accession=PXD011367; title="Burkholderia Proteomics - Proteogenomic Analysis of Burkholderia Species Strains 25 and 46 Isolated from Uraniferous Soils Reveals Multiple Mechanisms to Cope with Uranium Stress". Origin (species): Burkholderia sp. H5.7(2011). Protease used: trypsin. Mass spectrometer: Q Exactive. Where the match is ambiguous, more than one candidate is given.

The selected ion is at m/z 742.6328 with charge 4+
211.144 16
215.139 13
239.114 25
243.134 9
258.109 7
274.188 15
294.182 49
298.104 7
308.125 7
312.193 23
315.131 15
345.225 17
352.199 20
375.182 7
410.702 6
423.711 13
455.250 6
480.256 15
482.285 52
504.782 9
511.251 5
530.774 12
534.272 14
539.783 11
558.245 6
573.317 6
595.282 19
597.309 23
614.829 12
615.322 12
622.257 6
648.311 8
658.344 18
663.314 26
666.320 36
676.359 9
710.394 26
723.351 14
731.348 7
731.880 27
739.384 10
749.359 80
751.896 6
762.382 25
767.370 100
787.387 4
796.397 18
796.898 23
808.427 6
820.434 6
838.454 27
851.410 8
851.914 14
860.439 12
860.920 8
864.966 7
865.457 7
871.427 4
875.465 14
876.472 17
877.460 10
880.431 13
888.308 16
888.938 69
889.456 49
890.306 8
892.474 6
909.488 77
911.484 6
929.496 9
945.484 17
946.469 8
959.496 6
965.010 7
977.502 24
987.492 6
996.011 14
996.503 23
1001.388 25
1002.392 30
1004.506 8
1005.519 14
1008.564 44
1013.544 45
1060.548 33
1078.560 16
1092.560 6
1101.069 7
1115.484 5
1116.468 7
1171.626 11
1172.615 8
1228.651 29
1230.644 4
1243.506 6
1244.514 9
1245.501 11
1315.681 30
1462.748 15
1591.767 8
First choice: THLQDATPLTLGQEFSGYVAQLDHGIR
Assignment confidence: 99%
Chemical formula: C131H203N37O42 | Mass error: +4.5 ppm | Matched intensity: 71% | Backbone bonds with an ion: 22 of 26 | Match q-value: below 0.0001 | Protein match: Fumarate hydratase class II (fumC, A0AA88Z5H1) | Residues: 188-214 | Neutral mass: 2966.502 Da | Residues whose order the peaks leave open: T1-H2, P8-L9, G25-R27
Assignments:
mz,ion
211.144,int(PL)
215.139,int(LT)
239.114,b2
258.109,int(QE)
294.182,int(TPL-H2O)
308.125,int(SGY)
312.193,int(TPL)
315.131,int(QDA)
345.225,y3
352.199,b3
375.182,b7-H2O²⁺
423.711,b8-H2O²⁺
455.250,y8²⁺
480.256,b4
482.285,y4
504.782,y9²⁺
530.774,b10-H2O²⁺
539.783,b10²⁺
595.282,b5
597.309,y5
614.829,y11²⁺
648.311,b6-H2O
658.344,y12²⁺
666.320,b6
710.394,y6
723.351,y13-NH3²⁺
731.880,y13²⁺
749.359,b7-H2O
767.370,b7
787.387,y14-H2O²⁺
796.397,y14²⁺
796.898,y14²⁺ isotope
820.434,y7-H2O
838.454,y7
851.410,y15-H2O²⁺
851.914,y15-NH3²⁺
860.439,y15²⁺
880.431,y16-NH3²⁺
888.938,y16²⁺
892.474,y8-NH3
909.488,y8
945.484,y17²⁺
959.496,b9-H2O
977.502,b9
987.492,y18-NH3²⁺
996.011,y18²⁺
996.503,y18²⁺ isotope
1008.564,y9
1060.548,b10-H2O
1078.560,b10
1092.560,y20-NH3²⁺
1101.069,y20²⁺
1171.626,y10
1228.651,y11
1230.644,b12-H2O
1315.681,y12
1462.748,y13
1591.767,y14